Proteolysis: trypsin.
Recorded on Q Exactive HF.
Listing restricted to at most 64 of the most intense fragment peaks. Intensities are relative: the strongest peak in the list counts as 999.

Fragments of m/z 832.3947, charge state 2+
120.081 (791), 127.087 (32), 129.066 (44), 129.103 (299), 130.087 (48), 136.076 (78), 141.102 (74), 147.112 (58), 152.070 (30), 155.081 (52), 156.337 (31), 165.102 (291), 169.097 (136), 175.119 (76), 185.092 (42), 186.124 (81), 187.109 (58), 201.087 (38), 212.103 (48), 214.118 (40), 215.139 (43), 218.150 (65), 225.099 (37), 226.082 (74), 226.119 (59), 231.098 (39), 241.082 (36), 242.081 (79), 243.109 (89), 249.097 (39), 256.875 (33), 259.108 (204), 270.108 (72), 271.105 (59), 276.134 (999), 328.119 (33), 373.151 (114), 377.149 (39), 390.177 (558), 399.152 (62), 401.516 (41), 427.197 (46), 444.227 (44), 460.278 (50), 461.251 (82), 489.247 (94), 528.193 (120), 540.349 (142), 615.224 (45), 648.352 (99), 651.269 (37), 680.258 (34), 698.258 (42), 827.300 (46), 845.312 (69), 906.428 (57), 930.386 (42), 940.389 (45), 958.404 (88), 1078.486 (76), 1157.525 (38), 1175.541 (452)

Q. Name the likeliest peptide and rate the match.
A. FQNVPGDEESTELAK
Assignment confidence: confident

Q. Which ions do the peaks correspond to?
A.
276.134  b2
120.081  imm(F)
390.177  b3
1175.541  y11
129.103  y1-H2O
259.108  b2-NH3
528.193  internal-PGDEE
373.151  b3-NH3
648.352  y6
489.247  b4
243.109  internal-QN
461.251  a4
186.124  internal-NV-CO
1078.486  y10
270.108  internal-PGD
218.150  y2
399.152  internal-PGDE
147.112  y1
906.428  y8
155.081  internal-PG
460.278  y4
130.087  y1-NH3
615.224  internal-PGDEES
214.118  internal-NV
231.098  internal-TE
1157.525  y11-H2O
127.087  internal-PG-CO

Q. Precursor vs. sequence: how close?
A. The deviation from the calculated m/z of 832.3941 is +0.7 ppm.

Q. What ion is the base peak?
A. m/z 276.134 is b2: the first 2 residues (FQ), charge 1+.

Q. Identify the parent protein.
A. Mannitol-1-phosphate 5-dehydrogenase (ALT_3994, A0AAN6BP49, Aspergillus lentulus), residues 335 to 349.